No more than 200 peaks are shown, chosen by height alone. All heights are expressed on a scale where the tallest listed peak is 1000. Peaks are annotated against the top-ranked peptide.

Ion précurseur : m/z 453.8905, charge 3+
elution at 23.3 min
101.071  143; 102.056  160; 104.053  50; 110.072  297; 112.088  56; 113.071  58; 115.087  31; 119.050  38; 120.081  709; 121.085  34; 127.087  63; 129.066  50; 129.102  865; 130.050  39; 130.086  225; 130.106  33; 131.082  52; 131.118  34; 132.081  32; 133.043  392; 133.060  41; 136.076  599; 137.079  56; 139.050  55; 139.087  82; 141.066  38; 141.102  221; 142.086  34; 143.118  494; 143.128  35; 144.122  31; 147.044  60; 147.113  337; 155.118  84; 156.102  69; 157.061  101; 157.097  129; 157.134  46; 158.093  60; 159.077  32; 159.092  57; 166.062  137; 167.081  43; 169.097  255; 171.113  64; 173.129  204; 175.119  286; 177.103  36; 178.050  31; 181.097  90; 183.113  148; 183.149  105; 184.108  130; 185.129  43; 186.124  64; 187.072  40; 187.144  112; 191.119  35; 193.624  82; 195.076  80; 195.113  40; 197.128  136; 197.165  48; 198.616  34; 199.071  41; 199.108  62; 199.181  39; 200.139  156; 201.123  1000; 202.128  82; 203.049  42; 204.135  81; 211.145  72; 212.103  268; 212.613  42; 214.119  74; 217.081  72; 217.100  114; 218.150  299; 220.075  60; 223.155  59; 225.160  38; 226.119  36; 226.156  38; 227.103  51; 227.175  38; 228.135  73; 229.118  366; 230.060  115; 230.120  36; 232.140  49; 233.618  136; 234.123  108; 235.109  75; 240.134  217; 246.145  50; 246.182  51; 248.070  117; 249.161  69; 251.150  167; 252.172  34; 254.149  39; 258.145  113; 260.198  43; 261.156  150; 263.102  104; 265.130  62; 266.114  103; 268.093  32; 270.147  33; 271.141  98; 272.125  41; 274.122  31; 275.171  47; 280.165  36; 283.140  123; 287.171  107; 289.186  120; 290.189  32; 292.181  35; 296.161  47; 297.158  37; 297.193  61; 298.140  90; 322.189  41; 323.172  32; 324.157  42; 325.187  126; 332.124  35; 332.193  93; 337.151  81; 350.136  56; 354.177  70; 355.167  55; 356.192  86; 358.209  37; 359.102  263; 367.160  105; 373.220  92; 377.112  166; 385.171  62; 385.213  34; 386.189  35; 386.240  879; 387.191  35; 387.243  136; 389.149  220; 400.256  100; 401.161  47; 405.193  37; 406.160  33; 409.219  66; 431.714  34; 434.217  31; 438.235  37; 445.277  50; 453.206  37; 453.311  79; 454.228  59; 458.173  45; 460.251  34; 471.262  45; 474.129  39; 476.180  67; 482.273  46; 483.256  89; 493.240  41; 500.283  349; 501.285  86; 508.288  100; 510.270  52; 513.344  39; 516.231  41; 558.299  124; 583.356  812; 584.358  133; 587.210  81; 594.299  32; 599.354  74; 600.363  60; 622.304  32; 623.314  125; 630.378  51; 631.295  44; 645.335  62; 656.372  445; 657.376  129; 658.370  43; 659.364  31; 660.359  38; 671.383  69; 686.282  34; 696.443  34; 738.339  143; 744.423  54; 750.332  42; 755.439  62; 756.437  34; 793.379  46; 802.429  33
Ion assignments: y1 +K = 147.113, y2 +A = 218.150, y3 +A = 289.186, y4 +P = 386.240, y4++ = 193.624, y5 +N = 500.283, y6 +V = 599.354, y7 +G = 656.372, y8 +V = 755.439, b2 +DI = 229.118, b3 +C[Carbamidomethyl] = 389.149, b4 +S = 476.180, y1-H2O = 129.102, y1-NH3 = 130.086, y2-H2O = 200.139, y5-NH3 = 483.256, b4-H2O = 458.173, b5-H2O = 587.210, b6-H2O = 686.282, a2 = 201.123, int PAA = 240.134, int GVN = 271.141, int NPA = 283.140, int NPAA = 354.177, int C[Carbamidomethyl]SE-H2O = 359.102, int C[Carbamidomethyl]SE = 377.112, Imm-E = 102.056, Imm-C(cam) = 133.043, y1-H2O isotope = 130.106, a2 isotope = 202.128, b2 isotope = 230.120, y3 isotope = 290.189, y4 isotope = 387.243, y5 isotope = 501.285, y7 isotope = 657.376, y8 isotope = 756.437
Putative peptide: DIC[Carbamidomethyl]SEVGVNPAAK
Match confidence: 99%
Error: -0.3 ppm; Cleavages seen: 11 of 12; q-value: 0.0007; Precursor neutral mass: 1358.650 Da; Residues whose order the peaks leave open: D1-I2

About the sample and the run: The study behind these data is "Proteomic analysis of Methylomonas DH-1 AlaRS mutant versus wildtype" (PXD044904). The sample was obtained from Methylomonas sp. The sample: strain: DH-1; material: cells; medium: nitrate mineral salts medium with 20% methane. Digestion enzyme: trypsin. The instrument was Q Exactive Plus, and the fragmentation method was HCD.